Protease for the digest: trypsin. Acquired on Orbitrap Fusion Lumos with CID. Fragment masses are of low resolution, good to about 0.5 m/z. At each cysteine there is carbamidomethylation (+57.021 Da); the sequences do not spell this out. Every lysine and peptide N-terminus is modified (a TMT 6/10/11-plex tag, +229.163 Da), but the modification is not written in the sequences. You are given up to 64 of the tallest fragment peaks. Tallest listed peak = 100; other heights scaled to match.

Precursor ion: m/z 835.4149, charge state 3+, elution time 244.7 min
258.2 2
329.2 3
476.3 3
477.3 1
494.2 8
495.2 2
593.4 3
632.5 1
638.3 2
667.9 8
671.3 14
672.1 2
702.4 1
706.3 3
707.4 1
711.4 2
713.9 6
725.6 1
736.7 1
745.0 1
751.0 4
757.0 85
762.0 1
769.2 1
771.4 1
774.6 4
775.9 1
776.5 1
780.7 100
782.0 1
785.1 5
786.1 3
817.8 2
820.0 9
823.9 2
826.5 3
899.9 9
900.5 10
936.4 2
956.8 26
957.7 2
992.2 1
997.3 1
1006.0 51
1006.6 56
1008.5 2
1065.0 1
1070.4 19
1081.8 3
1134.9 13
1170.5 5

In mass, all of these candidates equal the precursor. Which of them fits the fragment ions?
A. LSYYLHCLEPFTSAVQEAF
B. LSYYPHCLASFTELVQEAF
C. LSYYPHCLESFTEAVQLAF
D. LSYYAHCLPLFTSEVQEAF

LSYYPHCLASFTELVQEAF (B). b and y ions matched: 11 for A, 16 for B, 7 for C and 9 for D.

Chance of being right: 99%
What each peak is:
* 1006.0 = b15++
* 956.8 = b14++ or y16++
* 1070.4 = b16++
* 1134.9 = b17++
* 899.9 = b13++
* 667.9 = b9++
* 494.2 = y4
* 785.1 = b11++
* 1170.5 = y10
* 706.3 = y6
* 476.3 = y4-H2O
* 1081.8 = y18++
* 936.4 = y8
* 711.4 = b10++
* 495.2 = y4 13C
* 707.4 = y6 13C
* 477.3 = y4-H2O 13C